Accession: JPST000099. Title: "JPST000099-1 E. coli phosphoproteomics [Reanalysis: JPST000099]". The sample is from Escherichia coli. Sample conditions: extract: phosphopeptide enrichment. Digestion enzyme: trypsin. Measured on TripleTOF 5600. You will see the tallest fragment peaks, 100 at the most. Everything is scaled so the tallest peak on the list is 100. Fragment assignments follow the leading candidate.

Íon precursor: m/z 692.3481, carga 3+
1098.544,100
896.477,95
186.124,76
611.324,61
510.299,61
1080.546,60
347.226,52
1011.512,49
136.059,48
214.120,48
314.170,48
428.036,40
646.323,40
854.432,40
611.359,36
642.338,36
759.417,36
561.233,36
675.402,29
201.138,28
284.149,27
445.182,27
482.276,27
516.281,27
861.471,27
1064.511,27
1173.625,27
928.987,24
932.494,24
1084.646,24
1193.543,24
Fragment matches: 186.124 [a2], 214.120 [b2], 347.226 [y3], 510.299 [y4], 896.477 [y8], 1011.512 [y9], 1064.511 [b10], 1080.546 [y10-H2O], 1098.544 [y10]
Top candidate: NVLAESYTVSDDGITYTVK
Reliability: fairly confident, 90%
PTMs: none
Molecular formula: C91H143N21O34
Monoisotopic mass: 2074.0106 Da
Mass error: +5.7 ppm
Cleavages seen: 6 of 18
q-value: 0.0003
Protein: Glutathione-binding protein GsiB (gsiB, Q8X6V9)
Protein's organism: Escherichia coli
Observed mass: 2074.022 Da